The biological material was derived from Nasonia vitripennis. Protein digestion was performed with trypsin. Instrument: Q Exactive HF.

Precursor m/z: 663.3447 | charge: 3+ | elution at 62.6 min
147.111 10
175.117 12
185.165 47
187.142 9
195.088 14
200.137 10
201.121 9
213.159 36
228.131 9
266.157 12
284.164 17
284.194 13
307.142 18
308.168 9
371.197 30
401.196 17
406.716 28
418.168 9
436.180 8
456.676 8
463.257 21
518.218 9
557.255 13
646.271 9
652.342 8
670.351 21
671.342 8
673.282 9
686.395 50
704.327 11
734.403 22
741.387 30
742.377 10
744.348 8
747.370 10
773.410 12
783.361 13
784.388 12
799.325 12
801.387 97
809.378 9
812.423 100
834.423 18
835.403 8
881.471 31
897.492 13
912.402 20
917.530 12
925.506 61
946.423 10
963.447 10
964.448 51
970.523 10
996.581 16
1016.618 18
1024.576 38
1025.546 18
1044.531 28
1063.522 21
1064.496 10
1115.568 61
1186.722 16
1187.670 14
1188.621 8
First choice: RTEPSVAALVYPFTGDHK (highly likely, 90%)
Molecular formula: C90H138N24O27; Monoisotopic mass: 1987.0163 Da; Precursor error: -2.0 ppm; Intensity explained: 50%; Backbone bonds with an ion: 8 of 17; Taxon: Nasonia vitripennis; Neutral mass: 1987.012 Da
Peak labels: y1 at 147.111, y6 at 704.327, y7 at 801.387, y7^2+ at 401.196, y8 at 964.448, y9 at 1063.522, b6 at 670.351, b7 at 741.387, b7^2+ at 371.197, b8 at 812.423, b8^2+ at 406.716, b9 at 925.506, b9^2+ at 463.257, b10 at 1024.576, b6-18 at 652.342, a10 at 996.581, int(LV-28) at 185.165, int(LV) at 213.159, int(ALV) at 284.194